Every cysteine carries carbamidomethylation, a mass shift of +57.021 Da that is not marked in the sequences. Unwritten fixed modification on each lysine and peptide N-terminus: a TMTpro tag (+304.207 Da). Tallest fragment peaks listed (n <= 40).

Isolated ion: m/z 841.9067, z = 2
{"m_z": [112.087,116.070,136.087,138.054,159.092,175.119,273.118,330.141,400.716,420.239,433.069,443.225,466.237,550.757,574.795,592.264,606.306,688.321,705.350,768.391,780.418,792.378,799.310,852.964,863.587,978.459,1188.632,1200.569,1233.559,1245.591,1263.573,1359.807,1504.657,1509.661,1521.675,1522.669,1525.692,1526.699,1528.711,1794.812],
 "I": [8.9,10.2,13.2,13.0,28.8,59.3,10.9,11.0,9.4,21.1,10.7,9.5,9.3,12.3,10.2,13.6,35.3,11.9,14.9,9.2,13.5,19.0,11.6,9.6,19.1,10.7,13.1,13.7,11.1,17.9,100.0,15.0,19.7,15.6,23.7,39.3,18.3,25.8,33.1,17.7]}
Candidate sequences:
1. DGEWWTGSIGDR (probable, 90%)
Matched intensity: 44%; Bond coverage: 5 of 11; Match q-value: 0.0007; Precursor neutral mass: 1681.799 Da; Stretches of unproven order: G2-E3, T6-D11
Fragment matches:
* 1263.57 = y11
* 175.12 = y1
* 606.31 = b3
* 159.09 = immonium W
* 420.24 = b1
* 792.38 = b4
* 705.35 = y7
* 688.32 = y7-NH3
* 330.14 = y3-NH3
* 273.12 = y2-NH3
* 978.46 = b5
* 443.23 = y4-NH3
* 112.09 = immonium R-NH3

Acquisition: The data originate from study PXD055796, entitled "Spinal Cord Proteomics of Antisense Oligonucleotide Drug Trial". Sample from Homo sapiens. Sample details: run type: fraction series; material: spinal cord tissue; extract: high-pH reversed-phase peptide fraction; fraction: 60. The protein sample was treated with trypsin for digestion. Fragmentation was carried out by HCD, with Orbitrap Astral as the instrument.